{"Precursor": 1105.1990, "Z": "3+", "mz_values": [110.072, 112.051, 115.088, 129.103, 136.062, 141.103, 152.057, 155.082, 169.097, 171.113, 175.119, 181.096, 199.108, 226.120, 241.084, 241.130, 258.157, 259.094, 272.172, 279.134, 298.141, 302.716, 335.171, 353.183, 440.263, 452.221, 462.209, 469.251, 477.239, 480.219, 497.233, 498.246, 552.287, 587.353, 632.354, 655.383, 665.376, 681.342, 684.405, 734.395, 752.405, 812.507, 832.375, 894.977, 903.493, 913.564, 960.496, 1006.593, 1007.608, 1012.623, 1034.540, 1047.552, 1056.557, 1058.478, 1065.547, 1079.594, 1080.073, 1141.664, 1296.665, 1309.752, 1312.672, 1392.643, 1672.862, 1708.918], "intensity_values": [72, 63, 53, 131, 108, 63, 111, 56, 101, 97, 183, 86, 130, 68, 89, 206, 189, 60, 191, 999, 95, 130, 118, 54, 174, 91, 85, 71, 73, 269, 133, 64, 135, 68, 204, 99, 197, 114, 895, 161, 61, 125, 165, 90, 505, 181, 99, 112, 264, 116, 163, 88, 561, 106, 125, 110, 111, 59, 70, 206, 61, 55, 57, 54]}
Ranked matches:
1. TRPNT(+79.97)LS(+79.97)PEPGPTPPTSNPAEVTKPPTLTR	0.80
2. TRPNT(+79.97)LSPEPGPT(+79.97)PPTSNPAEVTKPPTLTR	0.10
3. TRPNTLS(+79.97)PEPGPT(+79.97)PPTSNPAEVTKPPTLTR	0.05
Positional isomers that this scan does not fully resolve.
Source protein: Uncharacterized protein (NCU05945, Q7S2D3)
Taxon: Neurospora crassa
Observed mass: 3312.575 Da
Ions assigned for the first candidate: 175.119 -> y1 | 226.120 -> b4-18(2+) | 241.130 -> b2-17 | 258.157 -> b2 | 298.141 -> internal-PAE | 353.183 -> internal-PGPT | 452.221 -> b4-17 | 469.251 -> b4 | 552.287 -> b5-98 | 587.353 -> y5 | 655.383 -> y12(2+) | 665.376 -> b6-98 | 684.405 -> y6 | 812.507 -> y7 | 832.375 -> b7-98 | 894.977 -> y17-17(2+) | 903.493 -> y17(2+) | 913.564 -> y8 | 1012.623 -> y9 | 1058.478 -> b9-98 | 1079.594 -> y21(2+) | 1141.664 -> y10 | 1309.752 -> y12 | 1708.918 -> y16

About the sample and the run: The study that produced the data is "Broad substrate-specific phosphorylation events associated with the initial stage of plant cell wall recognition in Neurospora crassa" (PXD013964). The origin of the sample is Neurospora crassa. The enzyme used for digestion was trypsin. Source instrument: Q Exactive.